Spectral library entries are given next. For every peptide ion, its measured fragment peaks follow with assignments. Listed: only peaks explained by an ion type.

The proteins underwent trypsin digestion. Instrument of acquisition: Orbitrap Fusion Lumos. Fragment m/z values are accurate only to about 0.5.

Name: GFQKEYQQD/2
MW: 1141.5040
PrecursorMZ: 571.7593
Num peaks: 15
177.08 97 a2
205.12 31 b2
262.13 40 y2
333.29 20 b3
372.21 22 y3-H2O
590.36 49 b5
682.42 22 y5
735.35 20 b6-H2O
753.40 76 b6
810.42 65 y6
863.44 14 b7-H2O
864.43 36 b7-NH3
881.42 100 b7
920.47 19 y7-H2O
938.47 46 y7
Conf.: 99%